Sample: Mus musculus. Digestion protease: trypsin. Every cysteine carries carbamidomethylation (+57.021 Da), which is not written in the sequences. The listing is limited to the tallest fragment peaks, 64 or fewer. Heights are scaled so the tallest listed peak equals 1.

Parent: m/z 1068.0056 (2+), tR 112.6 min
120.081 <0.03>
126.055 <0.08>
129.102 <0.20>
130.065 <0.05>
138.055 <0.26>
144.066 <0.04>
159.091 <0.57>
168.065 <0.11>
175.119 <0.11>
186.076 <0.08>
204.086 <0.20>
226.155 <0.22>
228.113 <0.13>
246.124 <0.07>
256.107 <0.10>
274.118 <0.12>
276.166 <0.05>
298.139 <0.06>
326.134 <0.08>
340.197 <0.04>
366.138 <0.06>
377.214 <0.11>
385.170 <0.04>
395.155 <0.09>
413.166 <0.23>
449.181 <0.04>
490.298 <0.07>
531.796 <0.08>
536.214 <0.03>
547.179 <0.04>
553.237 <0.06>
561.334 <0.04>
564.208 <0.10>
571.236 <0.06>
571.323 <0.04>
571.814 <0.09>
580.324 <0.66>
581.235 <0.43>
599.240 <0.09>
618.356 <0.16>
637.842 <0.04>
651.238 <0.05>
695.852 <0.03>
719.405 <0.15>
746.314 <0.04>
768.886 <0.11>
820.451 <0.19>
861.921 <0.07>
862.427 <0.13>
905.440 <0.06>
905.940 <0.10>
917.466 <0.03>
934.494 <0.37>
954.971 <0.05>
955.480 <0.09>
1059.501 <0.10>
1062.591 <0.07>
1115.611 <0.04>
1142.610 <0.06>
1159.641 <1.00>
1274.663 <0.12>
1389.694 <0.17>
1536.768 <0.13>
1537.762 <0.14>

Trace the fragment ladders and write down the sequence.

Precursor record: m/z 1068.0056 | charge 2+ | neutral mass 2133.997 Da.

The y series goes from the C-terminus, and its starting value is water plus a proton (19.018):
y1 175.119: +156.101 = R
y2 276.166: +101.047 = T
y3 377.214: +101.048 = T
y4 490.298: +113.084 = L/I
y5 561.334: +71.036 = A
y6 618.356: +57.022 = G
y7 719.405: +101.049 = T
y8 820.451: +101.046 = T
y9 934.494: +114.043 = N
y10 1062.591: +128.097 = K
y11 1159.641: +97.050 = P
y12 1274.663: +115.022 = D
y13 1389.694: +115.031 = D
y14 1536.768: +147.074 = F
Difference between MH+ and the last y ion: 598.24 = a gap, left open

b ions read from the N-terminal end; the starting point is a proton (1.007):
b? 326.134: +325.127 = a gap, left open
b? 413.166: +87.032 = S
b? 599.240: +186.074 = W
b? 746.314: +147.074 = F

Putting the steps together: <325.127>SWFDDPKNTTGALTTR. This is not a full sequence. Read L as L or I.

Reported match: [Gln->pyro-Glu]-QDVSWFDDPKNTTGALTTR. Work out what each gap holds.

[Gln->pyro-Glu]-QDV weighs 325.127, for the gap of 325.127.
The whole peptide comes to 2133.997 Da, against 2133.997 measured.

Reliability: secure, 99%
Marked peaks: imm. F 120.081, imm. W 159.091, y1 175.119, internal PK 226.155, internal SW-CO 246.124, internal SW-H2O 256.107, internal SW 274.118, y2 276.166, a3 298.139, b3 326.134, internal PKN 340.197, y3 377.214, a4 385.170, b4-H2O 395.155, b4 413.166, internal WFD 449.181, y4 490.298, y10++ 531.796, internal SWFD 536.214, y5 561.334, internal WFDD 564.208, y11-H2O++ 571.323, y11-NH3++ 571.814, y11++ 580.324, b5-H2O 581.235, b5 599.240, y6 618.356, y12++ 637.842, y7 719.405, b6 746.314, y14++ 768.886, y8 820.451, y15++ 861.921, y15++ isotope 862.427, y16++ 905.440, y16++ isotope 905.940, y9-NH3 917.466, y9 934.494, y17++ 954.971, y17++ isotope 955.480, y10 1062.591, y11-NH3 1142.610, y11 1159.641, y12 1274.663, y13 1389.694, y14 1536.768, y14 isotope 1537.762